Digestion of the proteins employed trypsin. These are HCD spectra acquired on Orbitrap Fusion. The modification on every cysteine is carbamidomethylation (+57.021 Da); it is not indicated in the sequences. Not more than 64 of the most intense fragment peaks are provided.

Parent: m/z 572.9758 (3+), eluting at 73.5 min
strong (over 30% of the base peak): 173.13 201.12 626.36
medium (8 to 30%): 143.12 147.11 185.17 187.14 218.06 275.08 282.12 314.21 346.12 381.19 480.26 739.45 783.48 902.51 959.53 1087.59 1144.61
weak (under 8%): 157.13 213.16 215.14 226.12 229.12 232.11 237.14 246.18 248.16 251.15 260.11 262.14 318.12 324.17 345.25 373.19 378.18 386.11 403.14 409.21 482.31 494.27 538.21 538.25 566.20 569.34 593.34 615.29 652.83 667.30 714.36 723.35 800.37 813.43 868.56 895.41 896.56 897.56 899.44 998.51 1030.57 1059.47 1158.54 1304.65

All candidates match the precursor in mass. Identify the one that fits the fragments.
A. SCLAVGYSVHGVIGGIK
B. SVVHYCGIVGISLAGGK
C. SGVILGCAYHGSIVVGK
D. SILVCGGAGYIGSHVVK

(D)
b and y ions that find a matching peak: 1 for A, 1 for B, 3 for C and 17 for D.

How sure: 99%
What each peak is: 147.11 y1, 173.13 y3^2, 185.17 int LV-CO, 201.12 b2, 213.16 int LV, 218.06 int CG, 232.11 int VC-CO, 237.14 int HV, 246.18 y2, 260.11 int VC, 275.08 int CGG, 282.12 int GSH, 314.21 b3, 324.17 int SHV, 345.25 y3, 346.12 int CGGA, 373.19 int LVC, 381.19 int GSHV, 482.31 y4, 569.34 y5, 626.36 y6, 652.83 y13^2, 739.45 y7, 902.51 y8, 959.53 y9, 1030.57 y10, 1087.59 y11, 1144.61 y12, 1304.65 y13